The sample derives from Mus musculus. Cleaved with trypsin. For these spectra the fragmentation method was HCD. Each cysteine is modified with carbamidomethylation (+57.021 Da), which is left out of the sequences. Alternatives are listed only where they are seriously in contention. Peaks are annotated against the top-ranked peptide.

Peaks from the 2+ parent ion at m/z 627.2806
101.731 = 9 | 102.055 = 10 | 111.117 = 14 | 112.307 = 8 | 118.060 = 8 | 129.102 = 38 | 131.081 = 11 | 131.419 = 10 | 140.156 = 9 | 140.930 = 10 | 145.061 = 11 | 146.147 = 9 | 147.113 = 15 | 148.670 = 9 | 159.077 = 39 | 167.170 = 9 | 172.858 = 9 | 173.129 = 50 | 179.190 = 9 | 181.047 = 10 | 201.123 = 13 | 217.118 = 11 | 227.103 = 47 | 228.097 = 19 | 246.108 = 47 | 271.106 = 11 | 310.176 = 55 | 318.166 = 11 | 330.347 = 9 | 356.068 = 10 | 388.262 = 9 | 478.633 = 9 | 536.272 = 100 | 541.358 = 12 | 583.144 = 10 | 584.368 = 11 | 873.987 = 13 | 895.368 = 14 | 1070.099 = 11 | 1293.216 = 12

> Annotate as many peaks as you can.
* 536.27 = y4
* 310.18 = y2
* 173.13 = int. SI-CO
* 227.10 = int. PE
* 246.11 = b3
* 159.08 = b2
* 129.10 = y1-H2O
* 228.10 = b3-H2O
* 147.11 = y1
* 895.37 = y7
* 201.12 = int. SI
* 145.06 = int. GS
* 131.08 = a2
* 102.06 = imm. E

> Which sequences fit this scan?
TGSIEDDPEYK
Probability: 99%
Alternatives: none found

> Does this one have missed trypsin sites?
Zero.

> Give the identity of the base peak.
m/z 536.272: y4, the last 4 residues (PEYK), charge 1+.

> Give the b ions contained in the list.
b2 and b3.